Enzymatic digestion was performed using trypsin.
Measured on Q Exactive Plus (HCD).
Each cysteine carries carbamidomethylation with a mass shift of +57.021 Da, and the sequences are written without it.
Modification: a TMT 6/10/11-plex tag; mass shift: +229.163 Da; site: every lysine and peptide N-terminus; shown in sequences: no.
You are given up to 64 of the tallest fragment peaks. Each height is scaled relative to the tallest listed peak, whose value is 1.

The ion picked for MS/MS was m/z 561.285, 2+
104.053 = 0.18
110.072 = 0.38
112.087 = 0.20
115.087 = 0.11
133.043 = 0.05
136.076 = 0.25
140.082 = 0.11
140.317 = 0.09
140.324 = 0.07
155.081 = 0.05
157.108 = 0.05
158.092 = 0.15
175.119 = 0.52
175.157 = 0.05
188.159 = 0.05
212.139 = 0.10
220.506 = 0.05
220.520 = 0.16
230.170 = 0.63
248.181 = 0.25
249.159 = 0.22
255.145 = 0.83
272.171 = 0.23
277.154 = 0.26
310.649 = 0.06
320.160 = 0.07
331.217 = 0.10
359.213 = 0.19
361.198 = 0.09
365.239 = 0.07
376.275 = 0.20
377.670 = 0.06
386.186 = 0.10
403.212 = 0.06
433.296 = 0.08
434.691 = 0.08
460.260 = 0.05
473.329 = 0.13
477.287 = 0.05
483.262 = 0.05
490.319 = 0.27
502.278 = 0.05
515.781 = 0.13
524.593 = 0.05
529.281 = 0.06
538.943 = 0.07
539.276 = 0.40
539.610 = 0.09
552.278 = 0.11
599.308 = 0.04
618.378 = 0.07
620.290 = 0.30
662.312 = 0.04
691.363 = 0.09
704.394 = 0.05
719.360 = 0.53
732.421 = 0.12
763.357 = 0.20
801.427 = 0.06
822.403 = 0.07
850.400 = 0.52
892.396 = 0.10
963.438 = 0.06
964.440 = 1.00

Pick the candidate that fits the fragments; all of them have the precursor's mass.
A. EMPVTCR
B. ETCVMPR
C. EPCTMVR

Choice B, ETCVMPR. The counts of b and y ions that match are 3 for A, 11 for B and 3 for C.

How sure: firm
What each peak is: {"y2-NH3": 255.145, "intact tag": 230.170, "b4": 719.360, "y1": 175.119, "b5": 850.400, "b3": 620.290, "y2": 272.171, "imm R-NH3": 112.087, "y6": 763.357, "b1": 359.213, "imm M": 104.053, "y1-NH3": 158.092, "parent-H2O++": 552.278, "y3-NH3": 386.186, "a1": 331.217, "a4": 691.363, "a5": 822.403, "y3": 403.212, "b2": 460.260, "y4": 502.278, "imm C(cam)": 133.043, "y1-H2O": 157.108, "y5": 662.312}